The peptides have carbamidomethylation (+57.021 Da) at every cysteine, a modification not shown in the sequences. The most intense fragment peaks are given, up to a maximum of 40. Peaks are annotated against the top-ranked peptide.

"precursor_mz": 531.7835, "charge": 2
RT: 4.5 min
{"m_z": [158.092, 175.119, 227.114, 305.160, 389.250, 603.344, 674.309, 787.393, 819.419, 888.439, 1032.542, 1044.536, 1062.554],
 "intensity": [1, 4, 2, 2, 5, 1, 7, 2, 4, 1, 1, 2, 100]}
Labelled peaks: y1 (175.12); y3 (389.25); y5 (603.34); y7 (819.42); b6 (674.31); b7 (787.39); b8 (888.44); y1-NH3 (158.09); b2-NH3 (227.11); p (1062.55)
Proposed sequence: SRSEVDLTR - 90%
Molecular formula: C42H75N15O17 | Mass error: +5.6 ppm | Share of listed intensity explained: 96% | Bond coverage: 5 of 8 | Stretches of unproven order: S1-R2, S3-E4, V5-D6

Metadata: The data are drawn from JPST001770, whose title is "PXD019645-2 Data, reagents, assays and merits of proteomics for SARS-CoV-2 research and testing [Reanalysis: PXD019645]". Cleavage enzyme: trypsin. Spectra from Orbitrap Fusion Lumos.